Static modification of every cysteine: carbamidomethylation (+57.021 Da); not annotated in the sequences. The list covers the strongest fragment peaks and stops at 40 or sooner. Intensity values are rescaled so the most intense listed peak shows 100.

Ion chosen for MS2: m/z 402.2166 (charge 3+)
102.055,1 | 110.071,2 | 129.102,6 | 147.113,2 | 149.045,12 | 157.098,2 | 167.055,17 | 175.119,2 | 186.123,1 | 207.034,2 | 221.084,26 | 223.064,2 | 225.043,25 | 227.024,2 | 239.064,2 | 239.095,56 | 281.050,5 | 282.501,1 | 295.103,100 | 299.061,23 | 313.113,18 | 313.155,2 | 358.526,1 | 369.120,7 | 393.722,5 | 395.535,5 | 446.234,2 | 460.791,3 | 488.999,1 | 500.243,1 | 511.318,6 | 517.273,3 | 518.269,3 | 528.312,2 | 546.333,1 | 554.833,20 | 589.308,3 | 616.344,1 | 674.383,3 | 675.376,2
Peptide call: KLM[+15.9949]EAVANQGK
Match confidence: 90%
Modified residues: oxidation on M3 | Chemical formula: C50H89N15O17S | Monoisotopic mass: 1203.6282 Da | Error: -0.2 ppm | Precursor neutral mass: 1203.628 Da | Residues whose order the peaks leave open: K1-E4, N8-G10
Interpreted peaks: 102.055: Imm-E; 129.102: y1-H2O; 147.113: y1; 186.123: y2-H2O; 446.234: y4; 500.243: y5-NH3; 517.273: y5; 518.269: b4; 589.308: b5; 616.344: y6

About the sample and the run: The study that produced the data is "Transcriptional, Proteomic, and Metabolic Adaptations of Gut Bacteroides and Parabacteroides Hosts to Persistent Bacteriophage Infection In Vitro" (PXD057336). Peptides were generated by digestion with trypsin. Spectra from Orbitrap Exploris 480, fragmentation method HCD.